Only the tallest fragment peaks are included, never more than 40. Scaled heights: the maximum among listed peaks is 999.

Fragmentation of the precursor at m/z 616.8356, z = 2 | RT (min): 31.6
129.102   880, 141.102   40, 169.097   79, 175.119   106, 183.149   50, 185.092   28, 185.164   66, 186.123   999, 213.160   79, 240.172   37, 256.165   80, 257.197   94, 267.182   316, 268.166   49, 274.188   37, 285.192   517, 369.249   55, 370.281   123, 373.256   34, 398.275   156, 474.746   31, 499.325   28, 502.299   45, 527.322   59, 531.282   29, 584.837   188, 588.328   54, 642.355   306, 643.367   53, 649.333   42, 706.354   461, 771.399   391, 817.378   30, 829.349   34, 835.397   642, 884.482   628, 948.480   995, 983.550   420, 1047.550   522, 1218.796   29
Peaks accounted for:
ion	m/z
y1 +R	175.119
y2 +V	274.188
y3 +V	373.256
y4 +E	502.299
y5 +M(+15.99)	649.333
y6 +G	706.354
y7 +E	835.397
y8 +L	948.480
y8^2	474.746
y9 +V	1047.550
y10^2 +K	588.328
b2 +GK	186.123
b3 +V	285.192
b4 +L	398.275
b5 +E	527.322
y6-CH4SO	642.355
y7-CH4SO	771.399
y8-CH4SO	884.482
y9-CH4SO	983.550
b2-NH3	169.097
b3-H2O	267.182
b3-NH3	268.166
a3	257.197
a4	370.281
a5	499.325
p-CH4SO^2	584.837
int. VL-CO	185.164
int. VL	213.160
Ranked matches: {"GKVLEGM(+15.99)EVVR": "99%"}
Chemical formula: C52H93N15O17S; Theoretical neutral mass: 1231.6595 Da; Error: -2.3 ppm; Explained intensity: 85%; Bond coverage: 10 of 10; Protein match: Peptidyl-prolyl cis-trans isomerase B (PPIB, P23284); Protein positions: 170-180

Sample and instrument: The sample analysed here came from Homo sapiens. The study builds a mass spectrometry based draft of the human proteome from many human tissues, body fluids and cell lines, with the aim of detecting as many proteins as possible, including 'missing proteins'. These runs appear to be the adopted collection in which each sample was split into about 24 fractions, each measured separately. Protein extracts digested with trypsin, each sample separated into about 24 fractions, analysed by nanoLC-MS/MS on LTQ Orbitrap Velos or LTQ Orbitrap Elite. Peptides were fragmented with HCD.